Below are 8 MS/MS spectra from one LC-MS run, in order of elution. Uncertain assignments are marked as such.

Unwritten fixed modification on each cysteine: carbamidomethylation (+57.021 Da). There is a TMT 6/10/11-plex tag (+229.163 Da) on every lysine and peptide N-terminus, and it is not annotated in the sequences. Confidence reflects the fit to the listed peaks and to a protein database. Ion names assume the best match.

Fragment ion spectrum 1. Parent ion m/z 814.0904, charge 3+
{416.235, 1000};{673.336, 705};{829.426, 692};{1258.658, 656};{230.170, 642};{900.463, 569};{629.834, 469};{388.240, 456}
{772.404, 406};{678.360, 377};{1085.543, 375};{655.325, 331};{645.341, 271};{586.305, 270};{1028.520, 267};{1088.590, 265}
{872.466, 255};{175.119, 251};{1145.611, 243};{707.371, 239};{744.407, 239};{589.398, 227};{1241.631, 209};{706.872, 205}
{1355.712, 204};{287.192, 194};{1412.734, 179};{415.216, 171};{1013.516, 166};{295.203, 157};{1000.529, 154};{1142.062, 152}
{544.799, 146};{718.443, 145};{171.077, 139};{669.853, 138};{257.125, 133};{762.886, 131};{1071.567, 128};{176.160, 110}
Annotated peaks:
| m/z | ion |
|---|---|
| 175.119 | y(1) |
| 589.398 | y(3) |
| 295.203 | y(3) 2+ |
| 718.443 | y(4) |
| 1088.590 | y(8) |
| 544.799 | y(8) 2+ |
| 1145.611 | y(9) |
| 1258.658 | y(10) |
| 629.834 | y(10) 2+ |
| 1355.712 | y(11) |
| 678.360 | y(11) 2+ |
| 1412.734 | y(12) |
| 706.872 | y(12) 2+ |
| 287.192 | b(1) |
| 416.235 | b(2) |
| 586.305 | b(4) |
| 673.336 | b(5) |
| 772.404 | b(6) |
| 829.426 | b(7) |
| 900.463 | b(8) |
| 1028.520 | b(9) |
| 1085.543 | b(10) |
| 1071.567 | y(8)-NH3 |
| 1241.631 | y(10)-NH3 |
| 669.853 | y(11)-NH3 2+ |
| 655.325 | b(5)-H2O |
| 388.240 | a(2) |
| 645.341 | a(5) |
| 744.407 | a(6) |
| 872.466 | a(8) |
| 1000.529 | a(9) |
| 171.077 | int(P[Oxidation]G) |
| 257.125 | int(GAQ) |
| 230.170 | cleaved tag |
| 707.371 | y(12) 2+ isotope |
What it could be:
* GEP[Oxidation]GSVGAQGPP[Oxidation]GPSGEEGKR (prob. 0.75)
* something unlisted (prob. 0.25)

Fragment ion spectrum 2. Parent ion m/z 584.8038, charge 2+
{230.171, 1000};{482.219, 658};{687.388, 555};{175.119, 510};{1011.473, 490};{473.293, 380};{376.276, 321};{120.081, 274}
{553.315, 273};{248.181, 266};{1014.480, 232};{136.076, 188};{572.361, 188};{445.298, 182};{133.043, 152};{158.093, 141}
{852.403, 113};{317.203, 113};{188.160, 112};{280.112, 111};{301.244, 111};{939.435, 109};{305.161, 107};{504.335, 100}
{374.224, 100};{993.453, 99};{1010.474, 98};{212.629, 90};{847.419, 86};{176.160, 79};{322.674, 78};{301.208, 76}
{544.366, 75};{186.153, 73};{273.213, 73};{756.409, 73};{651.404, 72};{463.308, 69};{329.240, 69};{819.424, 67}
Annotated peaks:
| m/z | ion |
|---|---|
| 175.119 | y(1) |
| 482.219 | y(3) |
| 852.403 | y(7) |
| 317.203 | b(1) |
| 374.224 | b(2) |
| 473.293 | b(3) |
| 572.361 | b(4) |
| 687.388 | b(5) |
| 847.419 | b(6) |
| 158.093 | y(1)-NH3 |
| 305.161 | y(2)-NH3 |
| 445.298 | a(3) |
| 544.366 | a(4) |
| 819.424 | a(6) |
| 120.081 | imm. F |
| 133.043 | imm. C(cam) |
| 230.171 | cleaved tag |
What it could be:
* SGVVDCFR (prob. 0.99)

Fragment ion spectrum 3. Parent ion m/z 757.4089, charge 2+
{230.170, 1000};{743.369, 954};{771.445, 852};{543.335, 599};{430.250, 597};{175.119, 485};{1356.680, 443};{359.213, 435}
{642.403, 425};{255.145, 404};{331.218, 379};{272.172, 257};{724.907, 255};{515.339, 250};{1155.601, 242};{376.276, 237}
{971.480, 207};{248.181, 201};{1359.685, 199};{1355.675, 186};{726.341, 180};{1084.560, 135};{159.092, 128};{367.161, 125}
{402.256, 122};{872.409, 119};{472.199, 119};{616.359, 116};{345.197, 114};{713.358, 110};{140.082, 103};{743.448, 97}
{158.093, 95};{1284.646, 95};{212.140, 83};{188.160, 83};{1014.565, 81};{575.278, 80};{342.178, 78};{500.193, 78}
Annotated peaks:
| m/z | ion |
|---|---|
| 175.119 | y(1) |
| 272.172 | y(2) |
| 575.278 | y(5) |
| 743.369 | y(7) |
| 872.409 | y(8) |
| 971.480 | y(9) |
| 1084.560 | y(10) |
| 359.213 | b(1) |
| 430.250 | b(2) |
| 543.335 | b(3) |
| 642.403 | b(4) |
| 771.445 | b(5) |
| 1155.601 | b(9) |
| 158.093 | y(1)-NH3 |
| 255.145 | y(2)-NH3 |
| 342.178 | y(3)-NH3 |
| 726.341 | y(7)-NH3 |
| 331.218 | a(1) |
| 402.256 | a(2) |
| 515.339 | a(3) |
| 743.448 | a(5) |
| 230.170 | cleaved tag |
What it could be:
* EALVEPASESPR (prob. 0.99)

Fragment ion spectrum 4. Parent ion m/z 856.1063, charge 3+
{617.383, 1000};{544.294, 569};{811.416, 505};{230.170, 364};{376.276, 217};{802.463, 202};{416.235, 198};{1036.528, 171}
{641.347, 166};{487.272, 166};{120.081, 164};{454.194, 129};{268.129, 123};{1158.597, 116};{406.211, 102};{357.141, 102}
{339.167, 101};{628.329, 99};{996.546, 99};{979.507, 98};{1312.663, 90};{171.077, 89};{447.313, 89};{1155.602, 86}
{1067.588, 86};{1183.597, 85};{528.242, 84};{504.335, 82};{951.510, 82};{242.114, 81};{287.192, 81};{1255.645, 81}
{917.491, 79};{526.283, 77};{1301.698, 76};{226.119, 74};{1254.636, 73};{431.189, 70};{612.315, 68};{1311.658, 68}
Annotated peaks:
| m/z | ion |
|---|---|
| 376.276 | y(1) |
| 447.313 | y(2) |
| 504.335 | y(3) |
| 617.383 | y(4) |
| 802.463 | y(6) |
| 917.491 | y(7) |
| 1158.597 | y(10) |
| 1255.645 | y(11) |
| 628.329 | y(11) 2+ |
| 1312.663 | y(12) |
| 287.192 | b(1) |
| 416.235 | b(2) |
| 487.272 | b(3) |
| 544.294 | b(4) |
| 641.347 | b(5) |
| 811.416 | b(7) |
| 979.507 | b(9) |
| 1036.528 | b(10) |
| 1183.597 | b(11) |
| 1254.636 | b(12) |
| 1311.658 | b(13) |
| 526.283 | b(4)-H2O |
| 951.510 | a(9) |
| 1155.602 | a(11) |
| 171.077 | int(P[Oxidation]G) |
| 226.119 | int(AGP) |
| 242.114 | int(QP[Oxidation]) |
| 268.129 | int(GPP[Oxidation]) |
| 339.167 | int(AGPP[Oxidation]) |
| 357.141 | int(P[Oxidation]GAD) |
| 454.194 | int(PP[Oxidation]GAD) |
| 120.081 | imm. F |
| 230.170 | cleaved tag |
What it could be:
* GEAGPP[Oxidation]GPAGFAGPP[Oxidation]GADGQP[Oxidation]GAK (prob. 0.75)
* something unlisted (prob. 0.25)

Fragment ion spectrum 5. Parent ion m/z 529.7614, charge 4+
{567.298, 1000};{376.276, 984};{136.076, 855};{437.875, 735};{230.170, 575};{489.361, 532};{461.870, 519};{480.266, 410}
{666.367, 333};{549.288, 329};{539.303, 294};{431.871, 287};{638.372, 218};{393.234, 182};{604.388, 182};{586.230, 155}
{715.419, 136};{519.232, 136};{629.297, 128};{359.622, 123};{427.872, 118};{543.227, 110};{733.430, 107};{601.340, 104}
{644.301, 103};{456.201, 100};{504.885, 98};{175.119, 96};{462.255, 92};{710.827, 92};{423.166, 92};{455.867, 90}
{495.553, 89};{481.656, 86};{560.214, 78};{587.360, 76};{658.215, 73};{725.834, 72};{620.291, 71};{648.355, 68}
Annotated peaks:
| m/z | ion |
|---|---|
| 376.276 | y(1) |
| 489.361 | y(2) |
| 604.388 | y(3) |
| 733.430 | y(4) |
| 644.301 | y(10) 2+ |
| 725.834 | y(11) 2+ |
| 393.234 | b(1) |
| 480.266 | b(2) |
| 567.298 | b(3) |
| 666.367 | b(4) |
| 587.360 | y(3)-NH3 |
| 715.419 | y(4)-H2O |
| 462.255 | b(2)-H2O |
| 549.288 | b(3)-H2O |
| 648.355 | b(4)-H2O |
| 539.303 | a(3) |
| 638.372 | a(4) |
| 136.076 | imm. Y |
| 230.170 | cleaved tag |
What it could be:
* YSSVYGASVSDEDLK and a calcium ion in place of two protons (+37.947 Da), position not fixed by the fragments (prob. 0.90)

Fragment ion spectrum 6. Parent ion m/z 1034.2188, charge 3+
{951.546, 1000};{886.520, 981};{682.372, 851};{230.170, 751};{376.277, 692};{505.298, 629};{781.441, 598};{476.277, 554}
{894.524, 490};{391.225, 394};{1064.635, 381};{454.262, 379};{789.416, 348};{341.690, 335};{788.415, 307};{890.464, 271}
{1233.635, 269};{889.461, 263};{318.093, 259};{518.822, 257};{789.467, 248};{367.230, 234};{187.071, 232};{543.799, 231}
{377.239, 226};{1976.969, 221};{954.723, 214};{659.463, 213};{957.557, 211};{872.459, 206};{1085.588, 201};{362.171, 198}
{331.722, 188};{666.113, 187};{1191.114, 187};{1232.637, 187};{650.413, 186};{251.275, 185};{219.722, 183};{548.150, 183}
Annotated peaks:
| m/z | ion |
|---|---|
| 376.277 | y(1) |
| 789.467 | y(5) |
| 886.520 | y(6) |
| 957.557 | y(7) |
| 367.230 | b(1) |
| 454.262 | b(2) |
| 682.372 | b(4) |
| 341.690 | b(4) 2+ |
| 781.441 | b(5) |
| 391.225 | b(5) 2+ |
| 894.524 | b(6) |
| 951.546 | b(7) |
| 476.277 | b(7) 2+ |
| 1064.635 | b(8) |
| 187.071 | int(DA) |
| 318.093 | int(SDD) |
| 362.171 | int(DFV) |
| 230.170 | cleaved tag |
What it could be:
* HSVEVLGIVSDDAETDFVAPGENLK picked at isotope +1 (prob. 0.90)

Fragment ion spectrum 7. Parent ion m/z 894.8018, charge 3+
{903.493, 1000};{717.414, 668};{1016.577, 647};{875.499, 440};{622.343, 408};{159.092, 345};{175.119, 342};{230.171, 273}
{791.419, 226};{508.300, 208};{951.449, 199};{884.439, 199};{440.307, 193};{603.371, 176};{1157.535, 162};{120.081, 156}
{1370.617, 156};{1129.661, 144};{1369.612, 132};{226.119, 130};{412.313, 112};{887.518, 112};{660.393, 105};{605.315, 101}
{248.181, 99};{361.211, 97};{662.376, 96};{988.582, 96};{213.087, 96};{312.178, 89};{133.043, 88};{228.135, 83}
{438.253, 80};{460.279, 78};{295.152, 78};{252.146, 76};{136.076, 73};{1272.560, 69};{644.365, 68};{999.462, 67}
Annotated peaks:
| m/z | ion |
|---|---|
| 175.119 | y(1) |
| 312.178 | y(2) |
| 508.300 | y(4) |
| 622.343 | y(5) |
| 884.439 | y(7) |
| 999.462 | y(8) |
| 1157.535 | y(10) |
| 1272.560 | y(11) |
| 1369.612 | y(12) |
| 440.307 | b(2) |
| 603.371 | b(3) |
| 660.393 | b(4) |
| 717.414 | b(5) |
| 903.493 | b(6) |
| 1016.577 | b(7) |
| 1129.661 | b(8) |
| 295.152 | y(2)-NH3 |
| 605.315 | y(5)-NH3 |
| 412.313 | a(2) |
| 875.499 | a(6) |
| 988.582 | a(7) |
| 213.087 | int(PD) |
| 120.081 | imm. F |
| 136.076 | imm. Y |
| 159.092 | imm. W |
| 230.171 | cleaved tag |
| 1370.617 | y(12) isotope |
What it could be:
* PIYGGWLLLAPDGTDFDNPVHR (prob. 0.99)

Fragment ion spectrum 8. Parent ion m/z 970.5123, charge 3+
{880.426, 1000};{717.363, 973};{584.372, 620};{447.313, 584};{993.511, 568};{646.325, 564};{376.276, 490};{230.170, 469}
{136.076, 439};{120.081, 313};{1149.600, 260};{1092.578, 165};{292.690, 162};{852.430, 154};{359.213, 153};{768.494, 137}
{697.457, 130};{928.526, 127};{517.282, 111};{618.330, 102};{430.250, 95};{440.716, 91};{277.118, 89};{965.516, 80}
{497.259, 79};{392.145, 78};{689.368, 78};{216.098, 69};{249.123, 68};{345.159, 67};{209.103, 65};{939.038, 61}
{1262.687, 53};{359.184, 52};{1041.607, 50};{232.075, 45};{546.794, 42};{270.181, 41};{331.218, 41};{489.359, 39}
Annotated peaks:
| m/z | ion |
|---|---|
| 376.276 | y(1) |
| 447.313 | y(2) |
| 584.372 | y(3) |
| 292.690 | y(3) 2+ |
| 697.457 | y(4) |
| 768.494 | y(5) |
| 928.526 | y(6) |
| 1041.607 | y(7) |
| 359.213 | b(1) |
| 430.250 | b(2) |
| 517.282 | b(3) |
| 646.325 | b(4) |
| 717.363 | b(5) |
| 880.426 | b(6) |
| 993.511 | b(7) |
| 1092.578 | b(8) |
| 1149.600 | b(9) |
| 1262.687 | b(10) |
| 331.218 | a(1) |
| 618.330 | a(4) |
| 689.368 | a(5) |
| 852.430 | a(6) |
| 965.516 | a(7) |
| 209.103 | int(HA) |
| 216.098 | int(TN) |
| 232.075 | int(CA) |
| 249.123 | int(FE-CO) |
| 270.181 | int(LVG) |
| 277.118 | int(FE) |
| 345.159 | int(LCA) |
| 392.145 | int(FED) |
| 120.081 | imm. F |
| 136.076 | imm. Y |
| 230.170 | cleaved tag |
What it could be:
* EASEAYLVGLFEDTNLCAIHAK (prob. 0.99)

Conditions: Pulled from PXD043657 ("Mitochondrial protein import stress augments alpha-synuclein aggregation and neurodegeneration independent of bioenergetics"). The sample was taken from Mus musculus. Sample conditions: material: spinal cord, Triton X-100 insoluble fraction; extract: 0.5% Triton X-100 insoluble fraction. The digest was prepared with trypsin. Recorded on Orbitrap Fusion Lumos.